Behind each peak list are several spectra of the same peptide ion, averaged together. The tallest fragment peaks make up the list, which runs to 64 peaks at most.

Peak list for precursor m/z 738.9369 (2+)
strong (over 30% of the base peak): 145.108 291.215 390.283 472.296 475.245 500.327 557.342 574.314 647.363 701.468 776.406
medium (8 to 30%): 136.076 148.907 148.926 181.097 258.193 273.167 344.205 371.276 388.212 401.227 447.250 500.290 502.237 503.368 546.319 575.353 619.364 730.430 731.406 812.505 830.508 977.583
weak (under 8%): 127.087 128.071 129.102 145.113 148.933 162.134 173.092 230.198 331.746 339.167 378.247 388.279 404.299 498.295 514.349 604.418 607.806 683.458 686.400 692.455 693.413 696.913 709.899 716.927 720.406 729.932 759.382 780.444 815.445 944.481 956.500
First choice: (itraq4)-QAGVFEPTIVK(itraq4) (prob. 99%)
Molecular formula: C63[13C]6H113N15[15N]2O18 | Matched intensity: 53%
Assignments: y1 (291.22); y2 (390.28); y3 (503.37); y4 (604.42); y5 (701.47); y6 (830.51); y7 (977.58); b1 (273.17); b2 (344.21); b3 (401.23); b4 (500.29); b5 (647.36); b6 (776.41); y5-H2O (683.46); y6-H2O (812.51); b6-NH3 (759.38); b8-H2O (956.50); a4 (472.30); a5 (619.36); precursor-H2O^2 (729.93); precursor-NH3^2 (730.43); whole tag (145.11)

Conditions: Source organism: Plasmodium falciparum. Fragmentation | HCD.